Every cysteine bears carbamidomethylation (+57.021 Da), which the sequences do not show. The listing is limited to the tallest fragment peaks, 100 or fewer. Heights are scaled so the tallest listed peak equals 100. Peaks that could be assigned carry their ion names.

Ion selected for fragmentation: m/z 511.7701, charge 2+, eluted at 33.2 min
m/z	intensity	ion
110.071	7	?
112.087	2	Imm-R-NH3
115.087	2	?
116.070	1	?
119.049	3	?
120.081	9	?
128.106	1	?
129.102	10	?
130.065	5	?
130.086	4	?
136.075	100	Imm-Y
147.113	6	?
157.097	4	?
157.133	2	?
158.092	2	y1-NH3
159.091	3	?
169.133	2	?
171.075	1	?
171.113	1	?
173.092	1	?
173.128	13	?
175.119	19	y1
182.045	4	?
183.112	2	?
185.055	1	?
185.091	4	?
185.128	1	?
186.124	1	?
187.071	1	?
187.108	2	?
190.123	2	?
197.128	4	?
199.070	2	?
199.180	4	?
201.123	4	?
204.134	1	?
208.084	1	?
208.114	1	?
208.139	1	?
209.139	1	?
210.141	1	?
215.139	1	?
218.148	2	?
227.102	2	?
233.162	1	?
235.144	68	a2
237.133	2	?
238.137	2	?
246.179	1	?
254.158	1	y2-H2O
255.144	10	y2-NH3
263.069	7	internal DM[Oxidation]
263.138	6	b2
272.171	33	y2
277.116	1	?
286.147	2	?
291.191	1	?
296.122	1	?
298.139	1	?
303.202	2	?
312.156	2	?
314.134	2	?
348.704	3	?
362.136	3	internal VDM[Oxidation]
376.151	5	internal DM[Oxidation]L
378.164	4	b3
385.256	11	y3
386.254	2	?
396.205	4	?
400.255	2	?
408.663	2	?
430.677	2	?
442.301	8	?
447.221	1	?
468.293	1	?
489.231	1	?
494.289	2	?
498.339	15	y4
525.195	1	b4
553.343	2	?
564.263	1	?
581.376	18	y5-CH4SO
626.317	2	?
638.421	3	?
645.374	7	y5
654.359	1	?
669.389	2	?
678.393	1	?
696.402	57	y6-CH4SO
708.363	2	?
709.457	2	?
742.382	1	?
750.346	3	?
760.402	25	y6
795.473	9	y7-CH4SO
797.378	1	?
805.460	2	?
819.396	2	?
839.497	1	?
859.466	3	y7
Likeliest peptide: YVDM[Oxidation]LIPR
Probability: 99%
Mods: oxidation on M4; Molecular formula: C46H75N11O13S; Calculated mass: 1021.5267 Da; Intensity explained: 68%; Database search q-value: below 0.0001

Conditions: Proteins were digested with trypsin. Instrument and fragmentation method: Q Exactive, HCD.